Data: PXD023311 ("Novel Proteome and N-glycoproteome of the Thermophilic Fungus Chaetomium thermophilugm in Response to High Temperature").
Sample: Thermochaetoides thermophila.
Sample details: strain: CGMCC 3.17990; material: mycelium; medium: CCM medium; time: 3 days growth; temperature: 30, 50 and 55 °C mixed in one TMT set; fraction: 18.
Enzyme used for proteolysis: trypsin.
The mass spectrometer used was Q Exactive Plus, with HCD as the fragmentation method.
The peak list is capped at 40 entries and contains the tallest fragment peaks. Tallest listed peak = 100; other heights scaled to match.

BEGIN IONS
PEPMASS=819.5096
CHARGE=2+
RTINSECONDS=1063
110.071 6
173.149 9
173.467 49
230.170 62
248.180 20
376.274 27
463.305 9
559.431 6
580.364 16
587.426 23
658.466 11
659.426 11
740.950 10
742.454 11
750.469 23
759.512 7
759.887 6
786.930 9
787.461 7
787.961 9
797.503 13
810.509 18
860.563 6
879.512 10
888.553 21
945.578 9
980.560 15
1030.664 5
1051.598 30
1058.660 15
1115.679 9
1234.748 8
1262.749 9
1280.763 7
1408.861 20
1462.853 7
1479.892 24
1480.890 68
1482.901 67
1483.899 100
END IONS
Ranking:
1. (tmt)-K(tmt)ATEGLGFK(tmt), probability 99%
Chemical formula: C67[13C]12H131N14[15N]3O19 | Theoretical neutral mass: 1637.0121 Da | Precursor error: -4.5 ppm | Explained intensity: 42% | Backbone bonds with an ion: 8 of 8 | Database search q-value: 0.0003 | Protein match: NADH-cytochrome b5 reductase (CTHT_0022690, G0S4G1) | Location: 287-295 | Protein's organism: Chaetomium thermophilum
Peak assignments: 230.170 [cleaved tag] | 376.274 [y1] | 559.431 [a1] | 580.364 [y3] | 587.426 [b1] | 658.466 [b2] | 750.469 [y5] | 759.512 [b3] | 810.509 [prec-H2O²⁺] | 860.563 [a4] | 879.512 [y6] | 888.553 [b4] | 945.578 [b5] | 980.560 [y7] | 1030.664 [a6] | 1051.598 [y8] | 1058.660 [b6] | 1115.679 [b7] | 1234.748 [a8] | 1262.749 [b8]